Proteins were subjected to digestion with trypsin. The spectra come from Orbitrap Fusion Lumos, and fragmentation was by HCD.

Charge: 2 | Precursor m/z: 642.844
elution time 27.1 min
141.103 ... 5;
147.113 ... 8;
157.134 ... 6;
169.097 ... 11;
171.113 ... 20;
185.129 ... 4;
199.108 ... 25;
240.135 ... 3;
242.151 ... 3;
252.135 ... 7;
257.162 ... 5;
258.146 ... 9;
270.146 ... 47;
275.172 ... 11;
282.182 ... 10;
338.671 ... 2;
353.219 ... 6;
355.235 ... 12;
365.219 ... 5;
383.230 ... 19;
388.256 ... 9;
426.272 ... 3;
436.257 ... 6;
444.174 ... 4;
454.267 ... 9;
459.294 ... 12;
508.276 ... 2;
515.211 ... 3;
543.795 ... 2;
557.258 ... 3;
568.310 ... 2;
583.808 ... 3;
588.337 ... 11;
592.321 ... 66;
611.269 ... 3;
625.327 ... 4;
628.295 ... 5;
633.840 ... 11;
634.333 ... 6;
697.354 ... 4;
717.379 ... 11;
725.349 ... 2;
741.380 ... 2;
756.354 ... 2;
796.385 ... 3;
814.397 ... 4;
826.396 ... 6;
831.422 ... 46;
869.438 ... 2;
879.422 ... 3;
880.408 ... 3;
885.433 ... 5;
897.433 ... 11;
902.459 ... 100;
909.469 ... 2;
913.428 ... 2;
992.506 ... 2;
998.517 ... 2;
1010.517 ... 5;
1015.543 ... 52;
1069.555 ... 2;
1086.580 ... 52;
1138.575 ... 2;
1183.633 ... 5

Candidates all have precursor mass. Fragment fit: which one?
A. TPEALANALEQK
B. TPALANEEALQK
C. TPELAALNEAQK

Option: B; peptide: TPALANEEALQK.

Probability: 0.99
Fragment matches: 902.459 y8, 592.321 y11++, 1086.580 y10, 1015.543 y9, 270.146 b3, 831.422 y7, 199.108 b2, 171.113 a2, 383.230 b4, 355.235 a4, 459.294 y4, 717.379 y6, 897.433 b9, 588.337 y5, 275.172 y2, 633.840 p-H2O++, 169.097 internal-PA, 282.182 internal-PAL, 388.256 y3, 454.267 b5, 258.146 y2-NH3, 147.113 y1, 252.135 b3-H2O, 436.257 b5-H2O, 634.333 p-NH3++, 353.219 internal-PALA, 826.396 b8, 157.134 internal-AL-CO, 257.162 y2-H2O, 365.219 b4-H2O, 141.103 internal-PA-CO, 1010.517 b10, 1183.633 y11, 885.433 y8-NH3, 185.129 internal-AL, 697.354 b7, 444.174 internal-ANEE, 814.397 y7-NH3, 879.422 b9-H2O, 426.272 a5, 880.408 b9-NH3, 242.151 a3, 583.808 y11-NH3++, 1069.555 y10-NH3, 998.517 y9-NH3, 568.310 b6, 992.506 b10-H2O, 543.795 y10++, 1138.575 b11, 508.276 y9++, 869.438 a9